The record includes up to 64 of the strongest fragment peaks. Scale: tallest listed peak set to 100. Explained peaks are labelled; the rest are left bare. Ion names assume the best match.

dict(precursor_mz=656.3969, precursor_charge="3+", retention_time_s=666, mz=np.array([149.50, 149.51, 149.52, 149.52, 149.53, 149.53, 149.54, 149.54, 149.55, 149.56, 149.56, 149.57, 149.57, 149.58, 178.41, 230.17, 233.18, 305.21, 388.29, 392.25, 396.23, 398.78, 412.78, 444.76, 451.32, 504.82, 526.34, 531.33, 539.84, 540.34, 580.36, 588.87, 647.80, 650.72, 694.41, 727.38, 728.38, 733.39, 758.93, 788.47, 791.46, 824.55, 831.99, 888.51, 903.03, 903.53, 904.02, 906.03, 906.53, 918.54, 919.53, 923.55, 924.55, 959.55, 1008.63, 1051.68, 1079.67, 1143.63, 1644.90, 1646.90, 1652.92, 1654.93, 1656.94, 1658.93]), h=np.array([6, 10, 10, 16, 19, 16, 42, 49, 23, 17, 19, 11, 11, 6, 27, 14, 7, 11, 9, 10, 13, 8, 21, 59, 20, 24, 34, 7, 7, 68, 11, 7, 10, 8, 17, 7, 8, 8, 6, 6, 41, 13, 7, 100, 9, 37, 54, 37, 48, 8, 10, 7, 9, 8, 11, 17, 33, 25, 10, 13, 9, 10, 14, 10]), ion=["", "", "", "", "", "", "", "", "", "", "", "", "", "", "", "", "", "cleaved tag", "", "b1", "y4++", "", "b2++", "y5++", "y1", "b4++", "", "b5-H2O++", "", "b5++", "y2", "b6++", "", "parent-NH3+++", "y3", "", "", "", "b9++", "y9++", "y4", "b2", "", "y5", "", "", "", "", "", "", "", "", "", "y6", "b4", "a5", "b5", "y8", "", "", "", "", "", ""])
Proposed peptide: [+304.2071]-SK[+304.2071]PSAPPNEK[+304.2071]
Est. probability: 0.99
Mass error: +1.0 ppm
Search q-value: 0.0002
Taxon: Homo sapiens
Observed mass: 1966.169 Da
Residues whose order the peaks leave open: P3-S4

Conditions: Species sampled: Homo sapiens. Sample details: strain: HCT116; material: cell lysate; extract: soluble fraction after 48-58 °C heat gradient; multiplexed treatments: water control, O-acetyl-ADP-ribose, ADP-ribose, nicotinamide, NAD, AMP (1 mM each). Proteins were proteolysed with trypsin. Tandem mass spectra were obtained on Orbitrap Fusion Lumos by means of HCD fragmentation.